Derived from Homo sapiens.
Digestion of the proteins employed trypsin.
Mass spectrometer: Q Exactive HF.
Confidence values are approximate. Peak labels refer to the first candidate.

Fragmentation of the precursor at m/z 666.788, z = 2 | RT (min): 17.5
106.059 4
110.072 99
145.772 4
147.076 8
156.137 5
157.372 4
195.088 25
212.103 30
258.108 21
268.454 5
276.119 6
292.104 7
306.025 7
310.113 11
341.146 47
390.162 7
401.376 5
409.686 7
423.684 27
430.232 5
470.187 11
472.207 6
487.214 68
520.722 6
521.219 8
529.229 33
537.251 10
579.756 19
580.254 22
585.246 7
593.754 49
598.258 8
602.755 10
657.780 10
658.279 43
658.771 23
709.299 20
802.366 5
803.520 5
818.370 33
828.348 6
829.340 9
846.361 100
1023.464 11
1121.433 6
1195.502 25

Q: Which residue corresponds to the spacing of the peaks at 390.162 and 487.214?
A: A residue mass of 97.053, that of proline (P), matches the observed gap of 97.052.

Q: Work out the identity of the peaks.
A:
  846.361 b7
  110.072 immonium H
  487.214 y4
  593.754 b10^2
  341.146 internal-PNE
  658.279 precursor-NH3^2
  818.370 a7
  529.229 b9^2
  212.103 internal-PN
  423.684 b7^2
  195.088 b2
  1195.502 y10
  580.254 b5
  258.108 y2-H2O
  709.299 b6
  1023.464 y8
  310.113 b3
  470.187 y4-NH3
  657.780 precursor-H2O^2
  537.251 internal-NREH
  829.340 b7-NH3
  598.258 y10^2
  521.219 b9-NH3^2 M+1
  147.076 y1
  585.246 b10-NH3^2
  292.104 b3-H2O
  390.162 y3
  520.722 b9-NH3^2
  472.207 b8^2
  828.348 b7-H2O
  276.119 y2

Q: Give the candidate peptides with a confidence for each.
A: HGDNREHPNEQ
Conf.: near certain, 99%
Lower-ranked matches: none found